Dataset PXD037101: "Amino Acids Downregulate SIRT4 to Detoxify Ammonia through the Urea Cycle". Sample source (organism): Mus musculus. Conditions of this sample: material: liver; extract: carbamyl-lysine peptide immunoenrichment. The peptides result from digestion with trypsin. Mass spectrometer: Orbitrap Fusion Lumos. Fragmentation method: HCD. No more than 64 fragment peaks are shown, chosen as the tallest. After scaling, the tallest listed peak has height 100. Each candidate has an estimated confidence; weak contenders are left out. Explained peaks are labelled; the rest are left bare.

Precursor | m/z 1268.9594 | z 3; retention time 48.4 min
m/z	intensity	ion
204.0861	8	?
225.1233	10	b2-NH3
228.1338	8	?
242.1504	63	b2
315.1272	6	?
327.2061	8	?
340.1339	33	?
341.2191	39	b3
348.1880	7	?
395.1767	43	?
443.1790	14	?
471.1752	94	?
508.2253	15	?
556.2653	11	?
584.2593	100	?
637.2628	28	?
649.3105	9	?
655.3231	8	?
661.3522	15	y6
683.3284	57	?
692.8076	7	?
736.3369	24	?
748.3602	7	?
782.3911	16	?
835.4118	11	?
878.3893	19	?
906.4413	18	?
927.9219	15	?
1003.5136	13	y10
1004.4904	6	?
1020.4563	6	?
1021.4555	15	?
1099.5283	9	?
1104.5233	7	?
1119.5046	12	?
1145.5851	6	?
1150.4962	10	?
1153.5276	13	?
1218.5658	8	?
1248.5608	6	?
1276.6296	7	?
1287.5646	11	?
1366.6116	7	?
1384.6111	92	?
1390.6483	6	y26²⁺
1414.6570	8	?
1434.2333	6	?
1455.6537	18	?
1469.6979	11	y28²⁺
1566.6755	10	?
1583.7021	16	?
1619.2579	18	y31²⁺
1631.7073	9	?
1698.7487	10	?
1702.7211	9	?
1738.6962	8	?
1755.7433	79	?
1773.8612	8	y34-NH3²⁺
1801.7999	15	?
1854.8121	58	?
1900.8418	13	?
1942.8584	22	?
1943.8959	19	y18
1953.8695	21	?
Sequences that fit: {"LQVVQADIASIDSDAVVHPTN[Deamidated]TDFYTGGEVGNTLEK": "75%", "something else": "25%"}